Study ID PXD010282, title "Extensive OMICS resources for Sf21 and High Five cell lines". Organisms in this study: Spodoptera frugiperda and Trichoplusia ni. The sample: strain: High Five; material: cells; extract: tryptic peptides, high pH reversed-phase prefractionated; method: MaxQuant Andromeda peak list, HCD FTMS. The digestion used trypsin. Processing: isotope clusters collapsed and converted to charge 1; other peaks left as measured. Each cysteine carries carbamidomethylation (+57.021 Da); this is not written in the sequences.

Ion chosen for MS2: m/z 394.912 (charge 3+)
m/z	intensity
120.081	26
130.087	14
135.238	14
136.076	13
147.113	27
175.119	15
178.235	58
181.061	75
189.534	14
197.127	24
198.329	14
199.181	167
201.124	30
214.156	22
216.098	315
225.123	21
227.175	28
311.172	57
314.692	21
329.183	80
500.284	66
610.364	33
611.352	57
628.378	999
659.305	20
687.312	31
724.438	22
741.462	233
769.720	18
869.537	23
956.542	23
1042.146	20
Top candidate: ILSQIPLRDK, 0.98
Elemental formula: C53H95N15O15 | Theoretical neutral mass: 1181.7132 Da | Cleavages seen: 4 of 9 | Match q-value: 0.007 | Measured neutral mass: 1181.714 Da
Annotation: 628.378 [y5], 216.098 [internal SQ], 741.462 [y6], 199.181 [a2], 329.183 [internal LSQ], 611.352 [y5-NH3], 311.172 [internal LSQ-H2O], 610.364 [y5-H2O], 201.124 [internal LS], 227.175 [b2], 147.113 [y1], 956.542 [y8], 724.438 [y6-NH3], 314.692 [y5++], 130.087 [y1-NH3]